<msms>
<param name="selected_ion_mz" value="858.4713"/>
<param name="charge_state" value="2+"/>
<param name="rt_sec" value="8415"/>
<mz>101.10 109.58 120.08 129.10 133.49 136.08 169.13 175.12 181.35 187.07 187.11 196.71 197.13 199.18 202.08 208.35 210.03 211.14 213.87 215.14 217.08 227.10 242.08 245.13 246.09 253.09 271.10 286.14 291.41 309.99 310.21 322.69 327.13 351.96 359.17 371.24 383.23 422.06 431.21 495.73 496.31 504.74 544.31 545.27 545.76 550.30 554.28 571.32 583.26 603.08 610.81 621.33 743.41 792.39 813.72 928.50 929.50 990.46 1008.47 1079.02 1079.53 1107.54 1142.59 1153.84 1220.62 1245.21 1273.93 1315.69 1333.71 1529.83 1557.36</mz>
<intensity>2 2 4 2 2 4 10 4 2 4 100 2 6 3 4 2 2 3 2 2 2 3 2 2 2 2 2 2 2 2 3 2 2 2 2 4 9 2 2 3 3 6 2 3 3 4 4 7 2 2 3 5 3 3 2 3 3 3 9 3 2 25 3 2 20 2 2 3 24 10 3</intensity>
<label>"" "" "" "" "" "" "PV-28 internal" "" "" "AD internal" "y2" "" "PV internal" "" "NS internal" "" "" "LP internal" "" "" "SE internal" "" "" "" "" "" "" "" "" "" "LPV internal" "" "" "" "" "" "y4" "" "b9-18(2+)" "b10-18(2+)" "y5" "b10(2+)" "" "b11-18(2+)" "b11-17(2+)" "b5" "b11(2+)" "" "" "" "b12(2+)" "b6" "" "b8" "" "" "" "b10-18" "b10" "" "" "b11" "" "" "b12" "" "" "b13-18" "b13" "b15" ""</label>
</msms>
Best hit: HIADLAGNSEVILPVPA
Match confidence: 0.99
Modified residues: none
Formula: C77H126N20O24
Monoisotopic mass: 1714.9254 Da
Mass error: +1.6 ppm
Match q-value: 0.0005
Protein match: Alpha-enolase (ENO1, P06733)
Observed mass: 1714.928 Da
Termini: one end was not made by the enzyme
Residues whose order the peaks leave open: H1-L5, G7-N8, S9-E10, P14-V15, P16-A17

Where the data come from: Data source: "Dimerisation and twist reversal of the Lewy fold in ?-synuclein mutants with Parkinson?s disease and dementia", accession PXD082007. Organism of origin: Homo sapiens. Sample conditions: material: brain; extract: sarkosyl-insoluble fraction; clinical group: Parkinson's disease; method: label-free LC-MS/MS, Q Exactive Plus. The protease here was trypsin. For these spectra the fragmentation method was HCD.